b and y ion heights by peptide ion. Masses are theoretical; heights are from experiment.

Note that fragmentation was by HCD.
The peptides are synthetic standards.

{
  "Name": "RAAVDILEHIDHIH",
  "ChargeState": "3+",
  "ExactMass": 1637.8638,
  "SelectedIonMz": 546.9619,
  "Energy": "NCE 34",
  "peaks": [[156.0768, 100, "y1"], [269.1608, 11, "y2"], [299.1826, 2, "b3"], [386.1985, 12, "y6^2+"], [398.2510, 4, "b4"], [406.2197, 5, "y3"], [450.7198, 3, "y7^2+"], [503.2774, 26, "b9^2+"], [507.2618, 3, "y8^2+"], [513.2780, 57, "b5"], [521.2466, 9, "y4"], [559.8195, 6, "b10^2+"], [563.8038, 3, "y9^2+"], [617.3329, 42, "b11^2+"], [626.3621, 34, "b6"], [634.3307, 11, "y5"], [685.8624, 30, "b12^2+"], [739.4461, 15, "b7"], [742.4044, 5, "b13^2+"], [771.3896, 9, "y6"], [868.4887, 32, "b8"], [900.4323, 5, "y7"], [1005.5476, 5, "b9"], [1013.5163, 2, "y8"], [1118.6317, 4, "b10"], [1233.6586, 11, "b11"]]
}

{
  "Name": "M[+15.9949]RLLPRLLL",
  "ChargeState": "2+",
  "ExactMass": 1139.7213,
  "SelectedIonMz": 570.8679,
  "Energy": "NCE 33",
  "peaks": [[132.1019, 16, "y1"], [245.1860, 24, "y2"], [304.1438, 10, "b2"], [392.2365, 29, "b6^2+"], [448.7786, 10, "b7^2+"], [497.3502, 32, "y8^2+"], [505.3206, 31, "b8^2+"], [530.3119, 23, "b4"], [611.4239, 99, "y5"], [724.5080, 56, "y6"], [837.5920, 100, "y7"]]
}

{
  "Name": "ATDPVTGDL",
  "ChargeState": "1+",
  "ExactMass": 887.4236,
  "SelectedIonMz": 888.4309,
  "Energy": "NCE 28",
  "peaks": [[173.0921, 1, "b2"], [247.1288, 6, "y2"], [288.1190, 9, "b3"], [304.1503, 1, "y3"], [385.1718, 31, "b4"], [405.1980, 25, "y4"], [484.2402, 43, "b5"], [504.2664, 3, "y5"], [585.2878, 40, "b6"], [601.3192, 100, "y6"], [642.3093, 20, "b7"], [716.3461, 15, "y7"], [757.3363, 21, "b8"]]
}

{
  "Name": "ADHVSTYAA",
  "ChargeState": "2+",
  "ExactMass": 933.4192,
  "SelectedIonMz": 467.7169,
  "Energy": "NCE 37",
  "peaks": [[161.0921, 60, "y2"], [187.0713, 3, "b2"], [324.1302, 100, "b3"], [423.1987, 62, "b4"], [510.2307, 18, "b5"], [611.2784, 23, "b6"], [774.3417, 11, "b7"]]
}

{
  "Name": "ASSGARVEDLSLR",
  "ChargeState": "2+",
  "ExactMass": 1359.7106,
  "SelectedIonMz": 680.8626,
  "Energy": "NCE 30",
  "peaks": [[159.0764, 2, "b2"], [175.1190, 29, "y1"], [288.2030, 2, "y2"], [375.2350, 2, "y3"], [488.3191, 100, "y4"], [530.2681, 5, "b6"], [558.3120, 2, "y10^2+"], [601.8280, 2, "y11^2+"], [603.3461, 10, "y5"], [732.3887, 10, "y6"], [758.3792, 9, "b8"], [831.4570, 12, "y7"], [873.4061, 97, "b9"], [986.4902, 8, "b10"], [1073.5222, 14, "b11"], [1186.6062, 16, "b12"]]
}

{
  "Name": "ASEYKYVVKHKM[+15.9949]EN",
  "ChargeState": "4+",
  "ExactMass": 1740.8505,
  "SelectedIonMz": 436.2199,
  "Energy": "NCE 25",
  "peaks": [[133.0608, 2, "y1"], [159.0764, 4, "b2"], [337.6500, 4, "y5^2+"], [388.5341, 1, "y9^3+"], [401.6974, 1, "y6^2+"], [451.2317, 3, "y7^2+"], [485.5869, 10, "y11^3+"], [500.7658, 4, "y8^2+"], [528.6011, 15, "y12^3+"], [557.6118, 100, "y13^3+"], [582.2975, 7, "y9^2+"], [646.3450, 3, "y10^2+"], [674.2927, 3, "y5"], [727.8766, 5, "y11^2+"]]
}

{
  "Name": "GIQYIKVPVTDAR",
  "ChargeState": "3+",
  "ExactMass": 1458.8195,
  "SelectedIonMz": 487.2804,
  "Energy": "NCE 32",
  "peaks": [[171.1128, 16, "b2"], [175.1190, 7, "y1"], [246.1561, 54, "y2"], [299.1714, 12, "b3"], [329.6796, 20, "y6^2+"], [361.1830, 6, "y3"], [443.2613, 5, "y8^2+"], [450.2711, 2, "b8^2+"], [462.2347, 39, "b4"], [499.8033, 2, "y9^2+"], [561.2991, 13, "y5"], [575.3188, 5, "b5"], [581.3350, 4, "y10^2+"], [645.3643, 6, "y11^2+"], [658.3519, 100, "y6"], [757.4203, 21, "y7"], [802.4822, 6, "b7"], [885.5153, 18, "y8"], [998.6033, 7, "b9"]]
}

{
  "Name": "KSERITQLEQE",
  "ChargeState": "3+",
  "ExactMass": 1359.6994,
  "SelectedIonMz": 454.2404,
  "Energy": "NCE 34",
  "peaks": [[148.0604, 80, "y1"], [216.1343, 1, "b2"], [251.1426, 1, "b4^2+"], [276.1190, 6, "y2"], [345.1768, 1, "b3"], [358.2085, 9, "b6^2+"], [422.2378, 100, "b7^2+"], [478.7798, 72, "b8^2+"], [501.2780, 6, "b4"], [543.3011, 44, "b9^2+"], [607.3304, 7, "b10^2+"], [614.3621, 5, "b5"], [843.4683, 30, "b7"], [956.5524, 9, "b8"], [1085.5950, 9, "b9"]]
}

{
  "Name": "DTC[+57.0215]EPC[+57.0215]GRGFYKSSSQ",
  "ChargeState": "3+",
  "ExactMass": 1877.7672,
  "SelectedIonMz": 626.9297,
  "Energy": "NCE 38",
  "peaks": [[147.0764, 100, "y1"], [217.0819, 57, "b2"], [234.1084, 62, "y2"], [321.1405, 11, "y3"], [377.1125, 9, "b3"], [408.1725, 11, "y4"], [536.2675, 21, "y5"], [558.7753, 7, "y10^2+"], [638.7906, 15, "y11^2+"], [687.3170, 97, "y12^2+"], [699.3308, 7, "y6"], [751.8383, 8, "y13^2+"], [831.8536, 4, "y14^2+"], [903.4207, 3, "y8"], [1116.5432, 8, "y10"], [1276.5739, 7, "y11"], [1373.6267, 10, "y12"]]
}

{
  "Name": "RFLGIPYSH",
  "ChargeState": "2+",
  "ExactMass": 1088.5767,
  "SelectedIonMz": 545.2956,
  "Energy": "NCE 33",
  "peaks": [[156.0768, 100, "y1"], [243.1088, 39, "y2"], [342.7132, 4, "b6^2+"], [406.1721, 3, "y3"], [474.2823, 9, "b4"], [503.2249, 21, "y4"], [587.3664, 52, "b5"], [684.4191, 2, "b6"], [847.4825, 25, "b7"], [934.5145, 32, "b8"]]
}

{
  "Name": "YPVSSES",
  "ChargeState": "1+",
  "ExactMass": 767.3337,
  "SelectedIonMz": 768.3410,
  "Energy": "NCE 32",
  "peaks": [[235.0925, 7, "y2"], [261.1234, 100, "b2"], [360.1918, 41, "b3"], [409.1565, 7, "y4"], [447.2238, 33, "b4"], [508.2249, 2, "y5"], [534.2559, 8, "b5"], [605.2777, 38, "y6"], [663.2985, 13, "b6"]]
}